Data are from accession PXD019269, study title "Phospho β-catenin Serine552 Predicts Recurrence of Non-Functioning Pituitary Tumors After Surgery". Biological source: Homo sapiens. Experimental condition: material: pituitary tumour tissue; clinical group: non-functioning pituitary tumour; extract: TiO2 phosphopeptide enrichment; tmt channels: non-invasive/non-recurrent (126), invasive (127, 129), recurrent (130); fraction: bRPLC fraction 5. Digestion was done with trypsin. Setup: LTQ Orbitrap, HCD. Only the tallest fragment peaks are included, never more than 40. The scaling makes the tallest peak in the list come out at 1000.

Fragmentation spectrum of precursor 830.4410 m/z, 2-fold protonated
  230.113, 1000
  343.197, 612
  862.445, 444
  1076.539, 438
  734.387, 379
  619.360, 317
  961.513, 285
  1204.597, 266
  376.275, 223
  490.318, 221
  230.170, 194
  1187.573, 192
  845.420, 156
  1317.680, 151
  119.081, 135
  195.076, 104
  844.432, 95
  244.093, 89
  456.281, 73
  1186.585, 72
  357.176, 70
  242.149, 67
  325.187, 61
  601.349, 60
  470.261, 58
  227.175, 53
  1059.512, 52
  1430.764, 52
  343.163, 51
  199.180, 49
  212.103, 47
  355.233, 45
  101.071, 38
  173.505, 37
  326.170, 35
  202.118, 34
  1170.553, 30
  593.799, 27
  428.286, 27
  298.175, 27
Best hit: TQLLQDVQDENK[+229.1629] (99%)
Calculated mass: 1658.8678 Da | Precursor mass error: -0.2 ppm | Share of listed intensity explained: 95% | Cleavages seen: 10 of 11 | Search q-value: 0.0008 | Protein's organism: Homo sapiens
Matched peaks:
ion	m/z
y1	376.28
y2	490.32
y3	619.36
y4	734.39
y5	862.45
y6	961.51
y7	1076.54
y8	1204.60
y9	1317.68
y10	1430.76
b2	230.11
b3	343.20
b4	456.28
b10	1170.55
y3-H2O	601.35
y5-H2O	844.43
y5-NH3	845.42
y7-NH3	1059.51
y8-H2O	1186.59
y8-NH3	1187.57
y8-H2O++	593.80
b2-H2O	212.10
b3-H2O	325.19
b3-NH3	326.17
a2	202.12
a4	428.29
int LL-CO	199.18
int LL	227.18
int QL	242.15
int QD	244.09
int QDV	343.16
int QLL	355.23
int LQD	357.18
int LLQD	470.26
imm. Q	101.07
intact tag	230.17